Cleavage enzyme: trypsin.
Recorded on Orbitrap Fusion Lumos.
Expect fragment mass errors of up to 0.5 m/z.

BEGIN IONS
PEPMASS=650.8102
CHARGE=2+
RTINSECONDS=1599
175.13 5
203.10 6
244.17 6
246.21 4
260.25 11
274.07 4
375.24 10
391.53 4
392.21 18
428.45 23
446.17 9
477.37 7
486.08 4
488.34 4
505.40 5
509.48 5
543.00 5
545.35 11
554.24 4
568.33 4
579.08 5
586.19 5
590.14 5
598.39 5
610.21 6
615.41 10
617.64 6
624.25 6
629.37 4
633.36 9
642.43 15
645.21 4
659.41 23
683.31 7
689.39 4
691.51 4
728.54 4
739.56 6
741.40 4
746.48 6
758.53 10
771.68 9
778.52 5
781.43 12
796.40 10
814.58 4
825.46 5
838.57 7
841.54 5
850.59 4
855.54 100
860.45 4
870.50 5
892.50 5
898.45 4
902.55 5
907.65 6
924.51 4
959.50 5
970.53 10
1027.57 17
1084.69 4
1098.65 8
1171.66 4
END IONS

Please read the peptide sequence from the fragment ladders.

The precursor's neutral mass is 1299.606 Da, given m/z 650.8102 and charge 2+.

The y-ion series, read from the C-terminus, with a start of 19.018 (water plus a proton):
y ion 375.24: +356.22 = an open gap
y ion 488.34: +113.10 = L/I
y ion 545.35: +57.01 = G
y ion 659.41: +114.06 = N
y ion 758.53: +99.12 = V
y ion 855.54: +97.01 = P
y ion 970.53: +114.99 = D
y ion 1027.57: +57.04 = G
y ion 1098.65: +71.08 = A
Going from the last y ion to the whole peptide (MH+): 201.96 = a gap consistent with A + M, or D + S, or T + T

b ladder from the N-terminus, baseline proton = 1.007:
b2 203.10: +202.09 = a gap consistent with A + M, or D + S, or T + T
b3 274.07: +70.97 = A
b5 446.17: +172.10 = a gap consistent with A + T, or D + G

So far the sequence reads <gap 202.09>AGDPVNGL<gap 356.22>, with masses in place of the unread parts. Leu and Ile weigh the same, so both are written L.

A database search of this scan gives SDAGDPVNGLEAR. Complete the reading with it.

202.09 Da is SD, whose residues add up to 202.059.
356.22 Da is EAR, whose residues add up to 356.181.
Its calculated mass is 1299.606 Da, and the precursor gives 1299.606.

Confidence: 99%
Annotation:
203.10: b2+
274.07: b3+
375.24: y3+
428.45: y8++
446.17: b5+
488.34: y4+
545.35: y5+
624.25: b7-H2O+
659.41: y6+
741.40: y7-NH3+
758.53: y7+
796.40: b9-NH3+
838.57: y8-NH3+
855.54: y8+
898.45: a10+
970.53: y9+
1027.57: y10+
1098.65: y11+